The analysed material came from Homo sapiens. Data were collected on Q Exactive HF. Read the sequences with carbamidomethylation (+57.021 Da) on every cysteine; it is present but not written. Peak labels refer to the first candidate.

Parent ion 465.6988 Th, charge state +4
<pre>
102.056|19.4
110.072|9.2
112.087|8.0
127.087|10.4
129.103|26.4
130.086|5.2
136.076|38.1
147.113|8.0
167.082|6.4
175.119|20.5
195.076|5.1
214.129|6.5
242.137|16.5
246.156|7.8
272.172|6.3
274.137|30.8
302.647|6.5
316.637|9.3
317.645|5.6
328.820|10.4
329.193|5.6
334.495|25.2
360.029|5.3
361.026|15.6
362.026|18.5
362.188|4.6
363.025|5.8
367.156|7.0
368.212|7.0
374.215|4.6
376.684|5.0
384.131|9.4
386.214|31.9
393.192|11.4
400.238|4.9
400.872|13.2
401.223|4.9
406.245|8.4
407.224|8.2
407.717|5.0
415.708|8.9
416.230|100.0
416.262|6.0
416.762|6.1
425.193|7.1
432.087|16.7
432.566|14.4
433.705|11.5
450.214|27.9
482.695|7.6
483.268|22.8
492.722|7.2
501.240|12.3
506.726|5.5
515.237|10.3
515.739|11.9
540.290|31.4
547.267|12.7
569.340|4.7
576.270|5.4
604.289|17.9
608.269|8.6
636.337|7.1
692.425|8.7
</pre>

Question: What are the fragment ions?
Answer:
mz,ion
175.119,y1+ +R
246.156,y2+ +A
393.192,y3+ +M[+15.9949]
450.214,y4+ +G
547.267,y5+ +P
274.137,y5++
604.289,y6+ +G
302.647,y6++
214.129,b2+ +RG
482.695,b8++
329.193,y3-CH4SO+
386.214,y4-CH4SO+
483.268,y5-CH4SO+
242.137,y5-CH4SO++
540.290,y6-CH4SO+
376.684,b7-H3PO4++
433.705,b8-H3PO4++
515.237,b9-H3PO4++
608.269,b11-H3PO4++
102.056,immonium E
110.072,immonium H
112.087,immonium R-NH3
136.076,immonium Y
515.739,b9-H3PO4++ M+1

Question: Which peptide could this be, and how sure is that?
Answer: RGS[+79.9663]KGHM[+15.9949]NYEGPGM[+15.9949]AR (prob. 99%)